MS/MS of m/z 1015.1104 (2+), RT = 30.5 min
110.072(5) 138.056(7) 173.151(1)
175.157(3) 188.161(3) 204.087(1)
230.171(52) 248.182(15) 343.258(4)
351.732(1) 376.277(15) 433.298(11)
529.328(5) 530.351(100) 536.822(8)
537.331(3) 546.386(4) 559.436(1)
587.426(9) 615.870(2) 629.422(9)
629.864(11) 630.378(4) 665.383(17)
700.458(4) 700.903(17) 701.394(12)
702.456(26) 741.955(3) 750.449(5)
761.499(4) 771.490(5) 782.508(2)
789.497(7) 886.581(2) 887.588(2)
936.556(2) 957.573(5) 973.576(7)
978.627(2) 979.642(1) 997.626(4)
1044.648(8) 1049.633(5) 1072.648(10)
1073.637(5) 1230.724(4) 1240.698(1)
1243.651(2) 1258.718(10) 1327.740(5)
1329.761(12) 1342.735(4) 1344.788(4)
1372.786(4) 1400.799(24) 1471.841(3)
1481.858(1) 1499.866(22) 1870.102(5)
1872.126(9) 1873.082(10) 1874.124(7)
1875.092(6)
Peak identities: 376.28 -> y1 +K[TMT6plex]; 433.30 -> y2 +G; 530.35 -> y3 +P; 629.42 -> y4 +V; 700.46 -> y5 +A; 771.49 -> y6 +A; 957.57 -> y7 +W; 587.43 -> b1 +[TMT6plex]-K[TMT6plex]; 702.46 -> b2 +D; 789.50 -> b3 +S; 973.58 -> b5 +PS; 1072.65 -> b6 +V; 536.82 -> b6^2; 1258.72 -> b7 +W; 629.86 -> b7^2; 1329.76 -> b8 +A; 665.38 -> b8^2; 1400.80 -> b9 +A; 700.90 -> b9^2; 1499.87 -> b10 +V; 1481.86 -> b10-H2O; 559.44 -> a1; 761.50 -> a3; 1044.65 -> a6; 1230.72 -> a7; 230.17 -> cleaved tag
Proposed peptide: [TMT6plex]-K[TMT6plex]DSPSVWAAVPGK[TMT6plex]
P(correct): 0.99
Modified residues: a TMT 6/10/11-plex tag on the N-terminus, a TMT 6/10/11-plex tag on K1 and a TMT 6/10/11-plex tag on K13
Calculated monoisotopic mass: 2028.1976 Da
Mass error: +4.2 ppm
Share of listed intensity explained: 71%
Bonds covered: 11 of 12
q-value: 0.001
Organism: Homo sapiens
Observed mass: 2028.206 Da
Termini: one end was not made by the enzyme
Residues the ladder does not order: P4-S5

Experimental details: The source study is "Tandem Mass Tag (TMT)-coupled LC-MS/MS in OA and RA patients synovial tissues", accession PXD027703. Sample source (organism): Homo sapiens. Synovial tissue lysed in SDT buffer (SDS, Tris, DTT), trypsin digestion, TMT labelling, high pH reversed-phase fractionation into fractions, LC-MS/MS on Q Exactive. Sample details: run type: fraction series; material: synovial tissue; mixed groups: rheumatoid arthritis pools and osteoarthritis pools; extract: high pH reversed-phase peptide fraction. Proteolysis was carried out with trypsin. Run on Q Exactive, fragmented with HCD.